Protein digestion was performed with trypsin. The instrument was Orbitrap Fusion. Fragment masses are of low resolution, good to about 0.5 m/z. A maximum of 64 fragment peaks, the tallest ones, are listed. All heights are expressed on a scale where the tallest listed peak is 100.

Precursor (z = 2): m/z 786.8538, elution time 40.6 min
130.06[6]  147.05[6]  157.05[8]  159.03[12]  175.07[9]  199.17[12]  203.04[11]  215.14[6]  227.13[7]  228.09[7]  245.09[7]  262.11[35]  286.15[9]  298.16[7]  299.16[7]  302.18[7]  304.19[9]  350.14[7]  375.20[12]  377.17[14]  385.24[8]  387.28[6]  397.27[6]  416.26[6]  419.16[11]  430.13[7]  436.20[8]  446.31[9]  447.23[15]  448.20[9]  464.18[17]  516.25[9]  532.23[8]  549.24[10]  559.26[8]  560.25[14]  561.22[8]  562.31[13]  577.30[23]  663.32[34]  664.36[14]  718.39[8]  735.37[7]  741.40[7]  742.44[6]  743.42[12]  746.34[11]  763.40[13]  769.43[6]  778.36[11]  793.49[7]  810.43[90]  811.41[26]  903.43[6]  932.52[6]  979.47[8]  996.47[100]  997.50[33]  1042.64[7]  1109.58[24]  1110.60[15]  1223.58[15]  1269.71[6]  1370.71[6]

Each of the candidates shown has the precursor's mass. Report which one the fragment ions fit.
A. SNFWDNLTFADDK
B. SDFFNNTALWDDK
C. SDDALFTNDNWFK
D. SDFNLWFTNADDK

Candidate D. b and y ions matched to peaks: 5 for A, 8 for B, 5 for C and 17 for D.

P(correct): 0.99
Marked peaks: 147.05: y1 +K | 262.11: y2 +D | 377.17: y3 +D | 448.20: y4 +A | 562.31: y5 +N | 663.32: y6 +T | 810.43: y7 +F | 996.47: y8 +W | 1109.58: y9 +L | 1223.58: y10 +N | 1370.71: y11 +F | 743.42: y12++ +D | 203.04: b2 +SD | 350.14: b3 +F | 464.18: b4 +N | 577.30: b5 +L | 763.40: b6 +W | 130.06: y1-NH3 | 245.09: y2-NH3 | 430.13: y4-H2O | 793.49: y7-NH3 | 979.47: y8-NH3 | 446.31: b4-H2O | 447.23: b4-NH3 | 559.26: b5-H2O | 560.25: b5-NH3 | 746.34: b6-NH3 | 175.07: a2 | 436.20: a4 | 549.24: a5 | 735.37: a6 | 159.03: imm W | 664.36: y6 isotope | 811.41: y7 isotope | 997.50: y8 isotope | 1110.60: y9 isotope